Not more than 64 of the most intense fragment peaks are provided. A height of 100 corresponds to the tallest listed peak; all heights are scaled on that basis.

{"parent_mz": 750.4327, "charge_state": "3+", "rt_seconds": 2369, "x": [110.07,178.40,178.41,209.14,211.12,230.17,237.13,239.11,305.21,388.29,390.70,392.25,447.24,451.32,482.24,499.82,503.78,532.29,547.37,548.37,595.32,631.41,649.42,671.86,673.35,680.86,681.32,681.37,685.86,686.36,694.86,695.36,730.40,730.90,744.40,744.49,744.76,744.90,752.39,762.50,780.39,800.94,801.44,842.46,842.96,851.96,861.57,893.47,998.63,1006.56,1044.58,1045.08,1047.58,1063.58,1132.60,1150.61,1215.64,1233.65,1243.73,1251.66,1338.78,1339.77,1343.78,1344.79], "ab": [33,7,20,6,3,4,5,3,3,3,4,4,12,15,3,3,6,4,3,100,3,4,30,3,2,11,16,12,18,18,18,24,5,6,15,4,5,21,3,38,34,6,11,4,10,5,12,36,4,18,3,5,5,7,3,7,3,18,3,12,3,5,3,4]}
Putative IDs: {"[TMTpro]-SC[Carbamidomethyl]EVIIGSTHVLTPK[TMTpro]": 0.99}
Formula: C87[13C]14H171N21[15N]4O29S
Cleavages seen: 13 of 14
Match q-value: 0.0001
Protein: Syntaxin-binding protein 3 (STXBP3, O00186)
Precursor neutral mass: 2248.276 Da
Order not shown by the fragments: C2-E3
Peak assignments:
  451.32 y1
  548.37 y2
  649.42 y3
  762.50 y4
  861.57 y5
  998.63 y6
  499.82 y6 2+
  1243.73 y9
  392.25 b1
  681.32 b3
  780.39 b4
  893.47 b5
  1006.56 b6
  1063.58 b7
  1150.61 b8
  1251.66 b9
  694.86 b10 2+
  744.40 b11 2+
  800.94 b12 2+
  631.41 y3-H2O
  744.49 y4-H2O
  1132.60 b8-H2O
  1233.65 b9-H2O
  685.86 b10-H2O 2+
  842.46 b13-H2O 2+
  752.39 a4
  744.76 precursor-NH3 3+
  209.14 internal-HV-CO
  211.12 internal-TH-CO
  237.13 internal-HV
  239.11 internal-TH
  110.07 H immonium
  305.21 cleaved tag
  686.36 b10-H2O 2+ isotope
  695.36 b10 2+ isotope
  744.90 b11 2+ isotope
  801.44 b12 2+ isotope

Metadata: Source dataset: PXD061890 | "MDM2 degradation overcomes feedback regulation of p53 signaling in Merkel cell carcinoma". The sample was prepared from Homo sapiens. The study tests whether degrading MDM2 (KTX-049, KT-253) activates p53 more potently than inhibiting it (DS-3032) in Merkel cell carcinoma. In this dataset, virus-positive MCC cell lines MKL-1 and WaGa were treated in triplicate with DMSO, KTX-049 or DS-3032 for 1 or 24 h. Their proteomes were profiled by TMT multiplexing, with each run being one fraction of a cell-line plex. Enzyme: trypsin. The spectra come from Orbitrap Fusion Lumos, and fragmentation was by HCD.